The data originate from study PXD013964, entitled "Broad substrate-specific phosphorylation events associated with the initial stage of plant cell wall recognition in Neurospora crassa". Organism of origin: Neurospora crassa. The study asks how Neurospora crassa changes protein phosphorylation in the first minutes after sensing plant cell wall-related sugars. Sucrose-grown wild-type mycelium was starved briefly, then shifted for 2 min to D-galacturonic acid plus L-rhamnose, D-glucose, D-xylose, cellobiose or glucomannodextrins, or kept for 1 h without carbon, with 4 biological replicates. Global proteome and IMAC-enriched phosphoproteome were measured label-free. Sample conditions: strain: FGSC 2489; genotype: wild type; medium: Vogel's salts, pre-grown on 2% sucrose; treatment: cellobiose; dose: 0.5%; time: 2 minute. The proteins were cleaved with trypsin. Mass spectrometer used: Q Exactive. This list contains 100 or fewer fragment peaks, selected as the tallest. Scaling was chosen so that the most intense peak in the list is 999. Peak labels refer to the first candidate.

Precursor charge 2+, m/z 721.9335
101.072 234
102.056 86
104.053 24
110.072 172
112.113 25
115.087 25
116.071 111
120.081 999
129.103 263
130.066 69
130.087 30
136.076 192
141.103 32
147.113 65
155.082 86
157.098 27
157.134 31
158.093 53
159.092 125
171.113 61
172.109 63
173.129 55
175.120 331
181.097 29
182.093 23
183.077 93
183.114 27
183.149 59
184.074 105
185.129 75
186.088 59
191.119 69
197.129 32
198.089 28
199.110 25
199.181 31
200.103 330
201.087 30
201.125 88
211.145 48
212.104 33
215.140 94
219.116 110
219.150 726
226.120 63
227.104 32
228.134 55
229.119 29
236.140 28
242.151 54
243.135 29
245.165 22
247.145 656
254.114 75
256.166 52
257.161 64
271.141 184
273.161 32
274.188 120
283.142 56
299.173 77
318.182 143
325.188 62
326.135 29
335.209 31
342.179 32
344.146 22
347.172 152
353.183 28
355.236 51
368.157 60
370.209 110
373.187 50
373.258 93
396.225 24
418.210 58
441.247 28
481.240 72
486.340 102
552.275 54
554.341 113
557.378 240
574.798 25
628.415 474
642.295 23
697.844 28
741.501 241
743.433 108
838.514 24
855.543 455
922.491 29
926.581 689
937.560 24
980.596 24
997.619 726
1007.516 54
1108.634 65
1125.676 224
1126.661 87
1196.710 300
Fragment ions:
101.072 imm(Q)
120.081 imm(F)
157.134 int LA-CO
158.093 y(1)-NH3+
172.109 int AQ-CO
175.120 y(1)+
185.129 int LA
186.088 int AN
200.103 int AQ
219.150 a(2)+
228.134 int NL
247.145 b(2)+
256.166 int LAA
257.161 y(2)-NH3+
271.141 int AQA
274.188 y(2)+
299.173 int ANL
318.182 b(3)+
342.179 int AQAA
347.172 int FAQ
355.236 int AALV
370.209 int AANL
373.258 y(3)+
418.210 int FAQA
486.340 y(4)+
557.378 y(5)+
628.415 y(6)+
741.501 y(7)+
838.514 y(8)-NH3+
855.543 y(8)+
926.581 y(9)+
980.596 y(10)-NH3+
997.619 y(10)+
1125.676 y(11)+
1196.710 y(12)+
Possible identities:
* VFAQAANLAALVVR	90%
Mods: none
Monoisotopic mass: 1441.8405 Da
Mass error: +8.3 ppm
Intensity explained: 68%
Bonds covered: 12 of 13
Protein match: MMS19 nucleotide excision repair protein (NCU00964, Q7SGF8)
Position in protein: 763-776
Organism: Neurospora crassa
Neutral mass: 1441.852 Da
Residues the ladder does not order: V1-F2